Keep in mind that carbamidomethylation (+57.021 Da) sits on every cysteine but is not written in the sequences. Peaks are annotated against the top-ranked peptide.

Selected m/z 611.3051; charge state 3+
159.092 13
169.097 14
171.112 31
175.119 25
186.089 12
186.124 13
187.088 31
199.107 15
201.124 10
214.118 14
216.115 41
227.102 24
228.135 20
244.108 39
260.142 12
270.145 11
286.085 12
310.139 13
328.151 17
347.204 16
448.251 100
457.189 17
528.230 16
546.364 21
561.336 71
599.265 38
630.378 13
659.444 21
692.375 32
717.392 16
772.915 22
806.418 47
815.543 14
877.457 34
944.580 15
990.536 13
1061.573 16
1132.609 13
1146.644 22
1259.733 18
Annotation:
ion	m/z
y1	175.119
y3	347.204
y4	448.251
y5	561.336
y6	692.375
y7	806.418
y8	877.457
y9	990.536
y10	1061.573
y11	1132.609
b2	244.108
a2	216.115
internal AN	186.089
internal PE-28	199.107
internal PE	227.102
internal PET-18	310.139
internal PET	328.151
internal PETE	457.189
internal PETEA	528.230
internal PETEAA	599.265
immonium W	159.092
Candidate peptides:
1. GWPETEAALANMITATR [99%]
Modified residues: none; Calculated monoisotopic mass: 1830.8934 Da; Mass error: +0.0 ppm; Backbone bonds with an ion: 11 of 16; Species: Cupriavidus metallidurans; Order not shown by the fragments: G1-W2, P3-E6, A15-T16

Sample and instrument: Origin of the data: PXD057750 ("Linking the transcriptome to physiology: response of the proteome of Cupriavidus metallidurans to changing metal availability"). Species sampled: Cupriavidus metallidurans CH34. Sample conditions: medium: Tris-buffered mineral salt medium with sodium gluconate. Protein cleavage by trypsin. How were the spectra acquired? On Orbitrap Exploris 480, using HCD.